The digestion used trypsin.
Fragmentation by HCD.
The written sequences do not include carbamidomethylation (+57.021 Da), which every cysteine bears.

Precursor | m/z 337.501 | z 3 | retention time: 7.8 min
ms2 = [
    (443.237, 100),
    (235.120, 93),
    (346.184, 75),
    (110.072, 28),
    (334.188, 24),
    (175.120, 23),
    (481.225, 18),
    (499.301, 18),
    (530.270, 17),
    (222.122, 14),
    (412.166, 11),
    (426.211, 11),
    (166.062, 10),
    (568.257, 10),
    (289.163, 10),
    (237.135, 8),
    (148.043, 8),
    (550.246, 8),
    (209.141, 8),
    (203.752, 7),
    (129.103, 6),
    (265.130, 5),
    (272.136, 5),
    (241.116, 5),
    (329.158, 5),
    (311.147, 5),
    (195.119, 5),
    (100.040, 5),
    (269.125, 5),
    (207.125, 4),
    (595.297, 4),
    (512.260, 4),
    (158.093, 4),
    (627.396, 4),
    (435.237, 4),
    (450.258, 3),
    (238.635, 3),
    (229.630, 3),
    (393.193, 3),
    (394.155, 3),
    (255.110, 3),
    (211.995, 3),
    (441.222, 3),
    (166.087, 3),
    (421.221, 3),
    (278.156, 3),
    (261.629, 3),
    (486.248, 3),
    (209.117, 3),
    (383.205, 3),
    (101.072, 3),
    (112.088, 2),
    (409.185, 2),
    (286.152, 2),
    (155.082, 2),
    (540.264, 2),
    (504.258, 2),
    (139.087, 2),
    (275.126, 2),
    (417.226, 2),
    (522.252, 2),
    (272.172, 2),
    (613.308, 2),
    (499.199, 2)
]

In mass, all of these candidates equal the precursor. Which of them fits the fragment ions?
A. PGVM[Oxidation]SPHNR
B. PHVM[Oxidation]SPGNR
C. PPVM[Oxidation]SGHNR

PHVM[Oxidation]SPGNR, choice B. Compare the matched b and y ions: 3 for A, 11 for B and 3 for C.

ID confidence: almost certain, 99%
Fragment ions: 110.07 is Imm-H, 112.09 is Imm-R-NH3, 155.08 is int(PG), 158.09 is y(1)-NH3, 175.12 is y(1), 207.13 is a(2), 209.14 is int(HV-CO), 222.12 is y(4)²⁺, 235.12 is b(2), 237.14 is int(HV), 241.12 is b(4)²⁺, 269.13 is int(PGN), 272.14 is y(2)-NH3, 289.16 is y(2), 329.16 is y(3)-NH3, 334.19 is b(3), 346.18 is y(3), 417.23 is b(4)-CH4SO, 426.21 is y(4)-NH3, 443.24 is y(4), 481.23 is b(4), 504.26 is b(5)-CH4SO, 512.26 is y(5)-H2O, 530.27 is y(5), 540.26 is a(5), 550.25 is b(5)-H2O, 568.26 is b(5), 613.31 is y(6)-CH4SO